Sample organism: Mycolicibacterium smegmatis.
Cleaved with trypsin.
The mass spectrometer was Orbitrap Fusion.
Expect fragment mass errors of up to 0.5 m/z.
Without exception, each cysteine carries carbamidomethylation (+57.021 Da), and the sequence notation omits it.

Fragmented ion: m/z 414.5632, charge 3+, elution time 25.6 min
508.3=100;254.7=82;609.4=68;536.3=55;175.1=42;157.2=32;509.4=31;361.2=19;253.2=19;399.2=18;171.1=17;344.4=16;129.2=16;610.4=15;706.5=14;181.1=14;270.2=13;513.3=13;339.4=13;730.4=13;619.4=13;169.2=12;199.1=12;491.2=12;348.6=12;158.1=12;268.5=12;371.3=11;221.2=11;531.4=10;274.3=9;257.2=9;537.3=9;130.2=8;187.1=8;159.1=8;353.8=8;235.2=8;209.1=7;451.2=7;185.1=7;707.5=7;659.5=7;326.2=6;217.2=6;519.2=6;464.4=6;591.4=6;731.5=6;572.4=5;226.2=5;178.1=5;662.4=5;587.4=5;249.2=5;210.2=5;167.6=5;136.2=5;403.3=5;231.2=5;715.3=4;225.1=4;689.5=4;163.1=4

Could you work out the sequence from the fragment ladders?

Precursor m/z 414.5632, charge 3+, neutral mass 1240.668 Da.

From the C-terminus, the y series, with water plus one proton (19.018) as its origin:
y1 175.1: +156.1 = R
y2 274.3: +99.2 = V
y3 361.2: +86.9 = S
y4 508.3: +147.1 = F
y5 609.4: +101.1 = T
y6 706.5: +97.1 = P
Delta (MH+ - last y): 535.2 = an unassigned stretch

b ions read from the N-terminal end; the starting point is a proton (1.007):
b2 270.2: +269.2 = a gap that may be L/I + R (this step gives no order)
b3 399.2: +129.0 = E
b4 536.3: +137.1 = H

Combined: (269.2 Da)EHPTFSVR. These steps give only the mass of each gap.

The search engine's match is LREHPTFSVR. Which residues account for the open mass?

LR accounts for the 269.2 gap (calc. 269.185).
The whole peptide comes to 1240.668 Da, against 1240.668 measured.

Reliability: 99%
What each peak is:
  157.2 y1-H2O
  175.1 y1
  181.1 y3++
  253.2 b2-NH3
  254.7 y4++
  257.2 y2-NH3
  270.2 b2
  274.3 y2
  353.8 y6++
  361.2 y3
  399.2 b3
  508.3 y4
  509.4 y4 isotope
  536.3 b4
  537.3 b4 isotope
  591.4 y5-H2O
  609.4 y5
  610.4 y5 isotope
  706.5 y6
  707.5 y6 isotope